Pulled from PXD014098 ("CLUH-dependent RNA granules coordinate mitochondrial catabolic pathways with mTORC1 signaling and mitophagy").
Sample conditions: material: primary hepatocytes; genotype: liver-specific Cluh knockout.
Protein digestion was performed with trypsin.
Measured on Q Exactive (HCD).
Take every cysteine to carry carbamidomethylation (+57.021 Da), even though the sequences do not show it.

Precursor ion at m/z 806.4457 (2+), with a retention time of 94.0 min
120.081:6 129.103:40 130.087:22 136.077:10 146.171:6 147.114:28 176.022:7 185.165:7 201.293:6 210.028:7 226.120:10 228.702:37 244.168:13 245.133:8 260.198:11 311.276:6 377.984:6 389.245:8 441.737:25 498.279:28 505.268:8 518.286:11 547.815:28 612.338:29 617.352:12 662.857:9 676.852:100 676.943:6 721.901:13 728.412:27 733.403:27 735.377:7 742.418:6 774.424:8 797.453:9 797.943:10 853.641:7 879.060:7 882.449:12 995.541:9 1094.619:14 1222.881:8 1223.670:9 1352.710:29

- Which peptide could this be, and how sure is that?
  {"IQREAHFLVEELK": 0.99}

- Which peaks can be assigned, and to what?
  120.081 = immonium F, 129.103 = y1-H2O, 130.087 = y1-NH3, 147.114 = y1, 260.198 = y2, 389.245 = y3, 441.737 = b7 2+, 498.279 = b8 2+, 518.286 = y4, 547.815 = b9 2+, 612.338 = b10 2+, 617.352 = y5, 676.852 = b11 2+, 733.403 = b12 2+, 735.377 = b6, 797.453 = prec-H2O 2+, 797.943 = prec-NH3 2+, 882.449 = b7, 995.541 = b8, 1094.619 = b9, 1223.670 = b10, 1352.710 = b11

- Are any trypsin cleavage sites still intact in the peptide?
  1, located after R3.